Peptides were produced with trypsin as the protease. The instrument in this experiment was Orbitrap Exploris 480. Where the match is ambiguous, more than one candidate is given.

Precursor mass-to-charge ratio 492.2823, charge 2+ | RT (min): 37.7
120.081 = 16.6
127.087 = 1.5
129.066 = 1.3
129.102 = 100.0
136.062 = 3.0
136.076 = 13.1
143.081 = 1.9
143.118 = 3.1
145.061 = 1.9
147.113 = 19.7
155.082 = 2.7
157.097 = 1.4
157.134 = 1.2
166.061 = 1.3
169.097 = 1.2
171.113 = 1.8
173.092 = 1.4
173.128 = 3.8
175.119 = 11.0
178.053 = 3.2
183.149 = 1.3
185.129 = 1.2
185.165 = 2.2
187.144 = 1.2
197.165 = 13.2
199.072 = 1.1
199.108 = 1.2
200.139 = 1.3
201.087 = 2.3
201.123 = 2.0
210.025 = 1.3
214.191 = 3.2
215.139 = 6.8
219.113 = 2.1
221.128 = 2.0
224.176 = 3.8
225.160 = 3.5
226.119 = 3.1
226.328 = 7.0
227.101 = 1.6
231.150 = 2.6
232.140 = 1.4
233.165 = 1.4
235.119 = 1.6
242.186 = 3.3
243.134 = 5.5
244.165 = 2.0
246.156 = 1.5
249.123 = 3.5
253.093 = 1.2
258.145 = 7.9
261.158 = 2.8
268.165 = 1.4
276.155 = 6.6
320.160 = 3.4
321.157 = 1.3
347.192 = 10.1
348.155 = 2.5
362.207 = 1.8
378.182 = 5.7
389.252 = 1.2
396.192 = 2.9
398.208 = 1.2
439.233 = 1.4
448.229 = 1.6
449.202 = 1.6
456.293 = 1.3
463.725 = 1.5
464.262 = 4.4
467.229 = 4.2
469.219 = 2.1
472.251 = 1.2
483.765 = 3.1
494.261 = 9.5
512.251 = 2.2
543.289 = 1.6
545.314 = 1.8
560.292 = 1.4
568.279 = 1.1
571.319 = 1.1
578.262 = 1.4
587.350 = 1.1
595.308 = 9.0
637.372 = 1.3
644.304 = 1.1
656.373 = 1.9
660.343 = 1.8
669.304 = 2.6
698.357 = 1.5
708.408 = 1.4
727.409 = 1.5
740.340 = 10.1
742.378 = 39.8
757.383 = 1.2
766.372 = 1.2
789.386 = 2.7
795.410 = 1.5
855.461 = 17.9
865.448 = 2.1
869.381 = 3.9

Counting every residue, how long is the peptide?
8 residues.

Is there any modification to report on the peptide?
No, none.

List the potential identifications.
KIFTFAEK [0.99]

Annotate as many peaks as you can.
| m/z | ion |
|---|---|
| 120.081 | F immonium |
| 129.102 | y1-18 |
| 147.113 | y1 |
| 214.191 | a2 |
| 224.176 | b2-18 |
| 225.160 | b2-17 |
| 242.186 | b2 |
| 258.145 | y2-18 |
| 276.155 | y2 |
| 320.160 | int TFA |
| 347.192 | y3 |
| 348.155 | int FAE |
| 362.207 | int IFT |
| 378.182 | int FTF-18 |
| 389.252 | b3 |
| 396.192 | int FTF |
| 449.202 | int TFAE |
| 467.229 | int FTFA |
| 483.765 | precursor-17^2 |
| 494.261 | y4 |
| 595.308 | y5 |
| 637.372 | b5 |
| 708.408 | b6 |
| 742.378 | y6 |
| 855.461 | y7 |

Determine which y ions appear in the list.
y1, y2, y3, y4, y5, y6 and y7.

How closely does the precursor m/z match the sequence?
The deviation from the calculated m/z of 492.2817 is +1.3 ppm.